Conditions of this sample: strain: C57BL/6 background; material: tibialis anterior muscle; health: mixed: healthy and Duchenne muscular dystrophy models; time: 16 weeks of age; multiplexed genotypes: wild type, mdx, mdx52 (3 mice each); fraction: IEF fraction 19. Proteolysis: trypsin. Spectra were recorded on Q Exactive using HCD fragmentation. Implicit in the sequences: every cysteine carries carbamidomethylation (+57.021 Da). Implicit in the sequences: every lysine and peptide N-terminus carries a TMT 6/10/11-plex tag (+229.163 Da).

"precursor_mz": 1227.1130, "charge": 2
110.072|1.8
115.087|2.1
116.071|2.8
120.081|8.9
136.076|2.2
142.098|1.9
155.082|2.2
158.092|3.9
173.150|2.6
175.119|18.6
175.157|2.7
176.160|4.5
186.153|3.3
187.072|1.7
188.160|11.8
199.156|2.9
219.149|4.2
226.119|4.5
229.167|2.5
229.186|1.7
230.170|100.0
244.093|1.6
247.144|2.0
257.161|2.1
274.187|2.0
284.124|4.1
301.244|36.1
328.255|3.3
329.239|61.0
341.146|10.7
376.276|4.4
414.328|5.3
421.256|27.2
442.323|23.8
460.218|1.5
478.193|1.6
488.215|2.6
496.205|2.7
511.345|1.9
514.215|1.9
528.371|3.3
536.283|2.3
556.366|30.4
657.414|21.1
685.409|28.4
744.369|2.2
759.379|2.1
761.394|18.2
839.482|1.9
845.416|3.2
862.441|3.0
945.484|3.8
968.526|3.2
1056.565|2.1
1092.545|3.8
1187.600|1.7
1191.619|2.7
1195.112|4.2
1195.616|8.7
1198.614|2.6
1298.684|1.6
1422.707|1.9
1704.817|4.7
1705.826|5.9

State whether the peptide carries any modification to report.
Yes. Modification list: oxidation on M12.

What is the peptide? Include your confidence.
VINEPGETEVFM(ox)TPQDFVR, near certain

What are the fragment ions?
120.08 is imm F, 155.08 is PG internal, 158.09 is y1-NH3, 175.12 is y1, 187.07 is GE internal, 219.15 is VF-CO internal, 226.12 is PQ internal, 230.17 is intact tag, 244.09 is NE internal, 247.14 is VF internal, 257.16 is y2-NH3, 274.19 is y2, 284.12 is EPG internal, 301.24 is a1, 329.24 is b1, 341.15 is NEP internal, 414.33 is a2, 421.26 is y3, 442.32 is b2, 488.22 is PQDF internal, 514.22 is PGETE internal, 528.37 is a3, 536.28 is y4, 556.37 is b3, 657.41 is a4, 685.41 is b4, 744.37 is y6-NH3, 761.39 is y6, 839.48 is b6, 845.42 is y7-NH3, 862.44 is y7, 945.48 is y8-CH4SO, 968.53 is b7, 1092.55 is y9-CH4SO, 1191.62 is y10-CH4SO, 1195.11 is parent-CH4SO++, 1195.62 is parent-CH4SO++ iso1, 1198.61 is b9, 1704.82 is y15-CH4SO, 1705.83 is y15-CH4SO iso1

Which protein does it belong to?
Calcium uptake protein 1, mitochondrial (Micu1, Q8VCX5), residues 138 to 156.

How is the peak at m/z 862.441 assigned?
m/z 862.441, ion y7, the last 7 residues (TPQDFVR), charge 1+.

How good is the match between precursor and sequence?
Calculation gives m/z 1227.1146, hence an error of -1.3 ppm.